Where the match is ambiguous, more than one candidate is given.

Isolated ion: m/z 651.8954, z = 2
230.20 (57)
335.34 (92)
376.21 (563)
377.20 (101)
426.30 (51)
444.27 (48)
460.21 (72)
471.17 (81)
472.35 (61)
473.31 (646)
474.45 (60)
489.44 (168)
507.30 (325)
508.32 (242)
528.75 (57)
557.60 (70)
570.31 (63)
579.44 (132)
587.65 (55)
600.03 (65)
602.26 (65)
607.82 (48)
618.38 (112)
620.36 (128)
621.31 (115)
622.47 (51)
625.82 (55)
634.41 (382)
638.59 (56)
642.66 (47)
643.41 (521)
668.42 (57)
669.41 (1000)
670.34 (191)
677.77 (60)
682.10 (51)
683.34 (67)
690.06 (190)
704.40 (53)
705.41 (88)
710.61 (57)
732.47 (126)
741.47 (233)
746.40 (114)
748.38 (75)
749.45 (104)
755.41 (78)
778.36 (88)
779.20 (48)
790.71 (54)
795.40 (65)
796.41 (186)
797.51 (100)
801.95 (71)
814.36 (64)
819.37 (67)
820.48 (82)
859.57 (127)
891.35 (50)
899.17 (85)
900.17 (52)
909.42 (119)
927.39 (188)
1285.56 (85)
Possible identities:
1. AATTVLQELK[TMT6plex] | 0.99
Modifications: a TMT 6/10/11-plex tag on K10; Precursor error: +0.4 ppm; Intensity explained: 23%; Backbone bonds with an ion: 5 of 9; Order not fixed by the main ion series: A1-V5
Fragment assignments:
ion	m/z
y1	376.21
b9	927.39
b8-18	796.41
y2	489.44
y5	859.57
b9-18	909.42
y4	746.40
y3	618.38
y1 isotope	377.20
b8-18 isotope	797.51
b8	814.36
b7-17	668.42
b5-18	426.30
b5	444.27

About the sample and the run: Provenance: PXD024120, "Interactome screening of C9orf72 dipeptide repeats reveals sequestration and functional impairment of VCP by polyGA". The sample comes from Homo sapiens. Conditions of this sample: strain: HEK293T; material: cells; extract: streptavidin pull-down of biotinylated proteins; mixed conditions: BioID2 alone, BioID2-polyGP, -polyGA, -polyPA, -polyGR, -polyPR, pools. The protease used was trypsin. The instrument was Orbitrap Fusion Lumos, and the fragmentation method was CID. MS2 resolution: low (0.5 m/z tolerance).